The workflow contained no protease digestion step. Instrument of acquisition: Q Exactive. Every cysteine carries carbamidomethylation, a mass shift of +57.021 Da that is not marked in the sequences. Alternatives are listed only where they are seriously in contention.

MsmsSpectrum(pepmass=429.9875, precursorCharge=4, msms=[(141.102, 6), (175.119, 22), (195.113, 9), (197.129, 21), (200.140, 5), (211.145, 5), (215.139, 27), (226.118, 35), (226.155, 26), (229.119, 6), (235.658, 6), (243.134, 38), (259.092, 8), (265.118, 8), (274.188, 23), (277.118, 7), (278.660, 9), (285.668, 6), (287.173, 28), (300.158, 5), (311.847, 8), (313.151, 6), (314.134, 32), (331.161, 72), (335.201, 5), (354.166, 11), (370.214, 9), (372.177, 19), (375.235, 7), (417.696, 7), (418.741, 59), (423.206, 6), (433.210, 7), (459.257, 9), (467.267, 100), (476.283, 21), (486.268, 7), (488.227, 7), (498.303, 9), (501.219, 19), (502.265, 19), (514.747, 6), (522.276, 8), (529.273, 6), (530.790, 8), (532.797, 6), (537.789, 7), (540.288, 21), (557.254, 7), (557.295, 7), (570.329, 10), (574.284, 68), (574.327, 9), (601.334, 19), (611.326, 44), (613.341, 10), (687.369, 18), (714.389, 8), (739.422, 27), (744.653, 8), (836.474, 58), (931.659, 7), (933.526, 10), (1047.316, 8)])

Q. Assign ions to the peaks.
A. y1 at 175.12 | y2 at 274.19 | y4 at 540.29 | y5 at 611.33 | y6 at 739.42 | y6++ at 370.21 | y7 at 836.47 | y7++ at 418.74 | y8 at 933.53 | y8++ at 467.27 | y8+++ at 311.85 | b2 at 243.13 | b3 at 372.18 | y4-H2O at 522.28 | b3-H2O at 354.17 | a2 at 215.14 | int PP at 195.11 | int KA at 200.14 | int PK at 226.16 | int EV at 229.12 | int EE at 259.09 | int EVA at 300.16 | int EEIE at 501.22

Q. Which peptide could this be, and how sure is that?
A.
1. IEEIEVAPPKAHEVR (99%)

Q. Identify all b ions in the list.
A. b2 and b3.

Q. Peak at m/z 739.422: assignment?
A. m/z 739.422 is labelled y6, which refers to the last 6 residues (KAHEVR), charge 1+.